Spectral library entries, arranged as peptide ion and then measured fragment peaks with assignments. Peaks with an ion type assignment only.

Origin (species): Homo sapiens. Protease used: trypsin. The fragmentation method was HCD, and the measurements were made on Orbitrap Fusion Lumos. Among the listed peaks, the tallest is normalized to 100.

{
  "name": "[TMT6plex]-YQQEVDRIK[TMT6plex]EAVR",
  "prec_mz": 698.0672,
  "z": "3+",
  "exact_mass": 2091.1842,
  "mz": [136.075, 175.118, 230.169, 345.222, 542.347, 550.858, 692.066, 692.395, 778.392, 850.475, 901.504, 910.009, 959.531, 992.486],
  "y": [26, 36, 65, 16, 10, 31, 33, 100, 11, 10, 23, 10, 28, 18],
  "assignment": ["imm(Y)", "y1", "intact tag", "y3", "y7-NH3 2+", "y7 2+", "precursor-H2O 3+", "precursor-NH3 3+", "b4", "y12 2+", "b11-NH3 2+", "b11 2+", "b12 2+", "b6"]
}
Posterior probability: 98%

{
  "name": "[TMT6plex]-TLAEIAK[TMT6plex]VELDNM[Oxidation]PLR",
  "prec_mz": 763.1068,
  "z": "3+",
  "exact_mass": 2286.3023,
  "mz": [175.118, 230.170, 331.217, 368.228, 385.256, 515.340, 582.336, 593.385, 642.919, 644.382, 646.332, 707.438, 741.775, 757.105, 810.446, 821.494, 878.517, 939.492, 1038.555],
  "y": [6, 10, 4, 3, 2, 3, 11, 6, 3, 6, 3, 6, 100, 3, 3, 18, 6, 2, 3],
  "assignment": ["y1", "intact tag", "b1", "y3-NH3", "y3", "b3", "y5-CH4SO", "b7 2+", "b8 2+", "b4", "y5", "b9 2+", "precursor-CH4SO 3+", "precursor-H2O 3+", "y7-CH4SO", "b11 2+", "b12 2+", "y8-CH4SO", "y9-CH4SO"]
}
Posterior probability: 99%

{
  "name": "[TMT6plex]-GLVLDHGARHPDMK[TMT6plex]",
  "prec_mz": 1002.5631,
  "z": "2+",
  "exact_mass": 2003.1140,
  "mz": [230.169, 287.191, 372.281, 376.275, 400.276, 471.349, 499.344, 507.316, 639.340, 719.394, 727.454, 749.409, 749.910, 856.453, 864.519, 993.558, 994.057, 1140.618, 1148.667, 1260.643, 1277.667, 1278.671, 1285.729, 1497.813, 1498.815],
  "y": [36, 17, 14, 14, 29, 9, 30, 87, 100, 48, 86, 20, 29, 18, 11, 19, 76, 9, 15, 11, 54, 54, 10, 19, 30],
  "assignment": ["intact tag", "b1", "a2", "y1", "b2", "a3", "b3", "y2", "y9 2+", "y4", "b5", "b12 2+", "b12 2+ isotope", "y5", "b6", "precursor-H2O 2+", "precursor-NH3 2+", "y8", "b9", "y9-NH3", "y9", "y9 isotope", "b10", "b12", "b12 isotope"]
}
Posterior probability: 99%

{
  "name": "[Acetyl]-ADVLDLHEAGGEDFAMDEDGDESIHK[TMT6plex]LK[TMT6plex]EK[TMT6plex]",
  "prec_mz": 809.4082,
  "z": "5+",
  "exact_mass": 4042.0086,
  "mz": [110.071, 120.080, 229.081, 230.170, 300.155, 328.150, 488.333, 505.317, 557.369, 600.385, 657.734, 666.964, 696.077, 735.492, 739.091, 777.433, 821.114, 835.552, 844.791, 893.813, 900.072, 935.446, 986.095, 1006.489, 1108.126, 1165.644, 1364.596],
  "y": [10, 63, 16, 19, 14, 35, 11, 10, 20, 33, 59, 16, 22, 19, 42, 100, 82, 10, 45, 13, 10, 16, 18, 18, 9, 18, 40],
  "assignment": ["imm(H)", "imm(F)", "b2", "intact tag", "a3", "b3", "y4 2+", "y2", "y8 3+", "y9 3+", "y11 3+", "y5 2+", "y12 3+", "y6 2+", "y13 3+", "y14 3+", "y15 3+", "y8 2+", "y16 3+", "y17 3+", "y9 2+", "b8", "y11 2+", "b9", "y13 2+", "y14 2+", "b13"]
}
Posterior probability: 99%